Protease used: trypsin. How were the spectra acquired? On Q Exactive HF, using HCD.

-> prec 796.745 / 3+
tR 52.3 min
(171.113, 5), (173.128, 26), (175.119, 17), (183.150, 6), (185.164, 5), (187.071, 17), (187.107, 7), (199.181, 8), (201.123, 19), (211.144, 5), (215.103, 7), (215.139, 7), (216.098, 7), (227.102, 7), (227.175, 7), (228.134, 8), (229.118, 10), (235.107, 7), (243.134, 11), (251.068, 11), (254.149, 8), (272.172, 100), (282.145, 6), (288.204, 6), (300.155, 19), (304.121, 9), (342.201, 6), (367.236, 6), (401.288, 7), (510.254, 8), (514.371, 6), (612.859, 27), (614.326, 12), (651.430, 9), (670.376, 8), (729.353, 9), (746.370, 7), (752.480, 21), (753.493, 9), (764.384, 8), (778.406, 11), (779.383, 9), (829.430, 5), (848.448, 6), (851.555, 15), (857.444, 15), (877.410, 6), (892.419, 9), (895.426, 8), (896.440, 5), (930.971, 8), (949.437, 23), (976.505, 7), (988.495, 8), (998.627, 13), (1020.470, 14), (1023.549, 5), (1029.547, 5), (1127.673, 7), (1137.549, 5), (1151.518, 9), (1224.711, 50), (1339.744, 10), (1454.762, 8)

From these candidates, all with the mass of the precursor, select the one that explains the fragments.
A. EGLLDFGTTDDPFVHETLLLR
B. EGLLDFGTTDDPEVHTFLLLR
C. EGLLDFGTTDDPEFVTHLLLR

The answer is C.

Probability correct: 0.99
Explained peaks: [(171.11, "internal-GL"), (173.13, "internal-VT-CO"), (175.12, "y1"), (187.07, "b2"), (199.18, "internal-LL-CO"), (201.12, "internal-VT"), (227.10, "internal-PE"), (227.18, "internal-LL"), (229.12, "internal-LD"), (282.15, "b3-H2O"), (288.20, "y2"), (300.16, "b3"), (342.20, "internal-LLD"), (401.29, "y3"), (510.25, "b5-H2O"), (514.37, "y4"), (612.86, "y10^2"), (651.43, "y5"), (670.38, "y11^2"), (752.48, "y6"), (778.41, "y13^2"), (848.45, "y15-H2O^2"), (851.56, "y7"), (857.44, "y15^2"), (930.97, "y16^2"), (988.50, "y17^2"), (998.63, "y8"), (1127.67, "y9"), (1224.71, "y10"), (1339.74, "y11"), (1454.76, "y12")]